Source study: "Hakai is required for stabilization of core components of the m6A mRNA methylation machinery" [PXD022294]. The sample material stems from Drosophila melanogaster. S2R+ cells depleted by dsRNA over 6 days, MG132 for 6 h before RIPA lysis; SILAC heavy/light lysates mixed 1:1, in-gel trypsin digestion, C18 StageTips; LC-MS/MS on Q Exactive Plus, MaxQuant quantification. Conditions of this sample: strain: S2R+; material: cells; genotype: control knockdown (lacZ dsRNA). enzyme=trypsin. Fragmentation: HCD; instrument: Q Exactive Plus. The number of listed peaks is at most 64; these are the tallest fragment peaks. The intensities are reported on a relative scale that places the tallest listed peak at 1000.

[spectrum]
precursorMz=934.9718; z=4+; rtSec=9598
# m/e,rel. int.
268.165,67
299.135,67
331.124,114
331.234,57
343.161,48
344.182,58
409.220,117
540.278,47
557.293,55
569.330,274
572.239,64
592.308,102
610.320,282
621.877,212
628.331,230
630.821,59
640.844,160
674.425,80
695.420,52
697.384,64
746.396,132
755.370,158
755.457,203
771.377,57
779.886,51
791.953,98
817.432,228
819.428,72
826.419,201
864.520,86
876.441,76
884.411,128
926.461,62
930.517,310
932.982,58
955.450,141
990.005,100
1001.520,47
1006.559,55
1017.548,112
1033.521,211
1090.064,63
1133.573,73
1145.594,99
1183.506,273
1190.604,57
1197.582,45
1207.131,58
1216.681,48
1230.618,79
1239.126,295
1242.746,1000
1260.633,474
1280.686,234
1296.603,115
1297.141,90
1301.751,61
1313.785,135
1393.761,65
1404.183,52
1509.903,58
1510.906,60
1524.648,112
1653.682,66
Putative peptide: LRGQYQALSQDPNSLSNLDQDLPNNM(ox)IHQVAIK
Chance of being right: 99%
Alternatives: none close
Monoisotopic mass: 3735.8639 Da; Intensity explained: 45%; Backbone bonds with an ion: 16 of 32; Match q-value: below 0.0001; Protein match: UDP-glucose:glycoprotein glucosyltransferase (Uggt, Q09332); Location: 1418-1450; Stretches of unproven order: L1-Q6, Q10-D11, D19-D21, P23-I27, H28-V30, A31-K33
Annotated peaks: 299.14 -> internal PNS, 331.12 -> internal SQD, 331.23 -> y3, 343.16 -> internal NLD, 409.22 -> b7(2+), 630.82 -> b11(2+), 640.84 -> y11(2+), 695.42 -> y6, 697.38 -> y12(2+), 746.40 -> b6, 771.38 -> b14-NH3(2+), 779.89 -> b14(2+), 817.43 -> b7, 826.42 -> y22(3+), 876.44 -> y15(2+), 930.52 -> b8, 932.98 -> y16(2+), 990.01 -> y17(2+), 1001.52 -> y18-CH4SO(2+), 1017.55 -> b9, 1033.52 -> y18(2+), 1090.06 -> y19(2+), 1133.57 -> y20(2+), 1190.60 -> y21(2+), 1207.13 -> y22-CH4SO(2+), 1216.68 -> y11-CH4SO, 1230.62 -> y22-NH3(2+), 1239.13 -> y22(2+), 1260.63 -> b11, 1280.69 -> y11, 1393.76 -> y12, 1404.18 -> y25(2+)
Likely interfering peptide: TTASPVAPPIAPVVPPEVK/2 at m/z 935.54, with 557.29 -> b6, 569.33 -> y5, 628.33 -> b7, 864.52 -> y8, 1006.56 -> b11, 1242.75 -> y12, 1301.75 -> b14, 1313.79 -> y13, 1509.90 -> y15